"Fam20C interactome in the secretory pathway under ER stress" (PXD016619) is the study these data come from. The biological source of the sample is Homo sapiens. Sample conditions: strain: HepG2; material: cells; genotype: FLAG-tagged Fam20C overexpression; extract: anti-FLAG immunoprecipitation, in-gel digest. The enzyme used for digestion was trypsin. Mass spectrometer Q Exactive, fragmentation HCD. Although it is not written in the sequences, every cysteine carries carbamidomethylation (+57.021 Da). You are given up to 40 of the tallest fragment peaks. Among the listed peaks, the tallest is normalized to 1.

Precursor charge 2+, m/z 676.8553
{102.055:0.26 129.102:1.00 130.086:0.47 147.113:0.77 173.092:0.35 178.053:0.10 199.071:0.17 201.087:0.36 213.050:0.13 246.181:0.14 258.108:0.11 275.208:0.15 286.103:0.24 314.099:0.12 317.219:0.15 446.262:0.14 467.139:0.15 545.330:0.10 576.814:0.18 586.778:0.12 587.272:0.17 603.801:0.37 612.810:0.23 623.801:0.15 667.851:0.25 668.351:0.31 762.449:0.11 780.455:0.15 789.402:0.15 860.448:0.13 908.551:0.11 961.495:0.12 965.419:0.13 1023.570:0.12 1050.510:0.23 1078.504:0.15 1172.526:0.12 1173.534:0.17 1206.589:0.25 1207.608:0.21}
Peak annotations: 147.113 -> y1, 275.208 -> y2, 780.455 -> y6, 908.551 -> y7, 1023.570 -> y8, 576.814 -> y9++, 201.087 -> b2, 965.419 -> b8, 1078.504 -> b9, 1206.589 -> b10, 603.801 -> b10++, 129.102 -> y1-H2O, 130.086 -> y1-NH3, 762.449 -> y6-H2O, 446.262 -> y7-NH3++, 173.092 -> a2, 1050.510 -> a9, 667.851 -> parent-H2O++, 102.055 -> immonium E, 668.351 -> parent-H2O++ 13C
Possible sequences:
1. AEEDKLEQIKK with a sodium ion in place of a proton (+21.982 Da) (unlocalised) | fairly high
Observed mass: 1351.696 Da